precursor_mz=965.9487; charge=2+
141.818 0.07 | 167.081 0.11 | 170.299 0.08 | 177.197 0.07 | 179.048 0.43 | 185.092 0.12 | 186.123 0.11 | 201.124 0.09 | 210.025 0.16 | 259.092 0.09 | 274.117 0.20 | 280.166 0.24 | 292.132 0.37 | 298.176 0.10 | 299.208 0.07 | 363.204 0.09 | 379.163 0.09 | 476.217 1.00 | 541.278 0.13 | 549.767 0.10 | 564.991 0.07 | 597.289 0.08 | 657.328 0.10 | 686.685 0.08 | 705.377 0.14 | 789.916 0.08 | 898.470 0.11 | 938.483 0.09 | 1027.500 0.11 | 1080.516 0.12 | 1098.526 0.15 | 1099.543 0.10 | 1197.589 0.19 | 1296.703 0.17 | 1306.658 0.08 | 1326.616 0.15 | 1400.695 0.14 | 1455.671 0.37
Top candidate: C(pyrocam)VKAVTEGAQAVEEPSIC(cam) (prob. 70%)
Measured neutral mass: 1929.883 Da
Fragment ions:
179.048  y1
292.132  y2
379.163  y3
476.217  y4
541.278  b5
1027.500  b10
1098.526  b11
549.767  b11++
1197.589  b12
1326.616  b13
1455.671  b14
1080.516  b11-H2O
167.081  internal PS-H2O
185.092  internal PS
201.124  internal VT
259.092  internal EE
280.166  internal PSI-H2O
298.176  internal PSI
299.208  internal VKA

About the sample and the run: Species listed for the study: Homo sapiens and Mus musculus. Proteins were digested with trypsin. The data come from Q Exactive.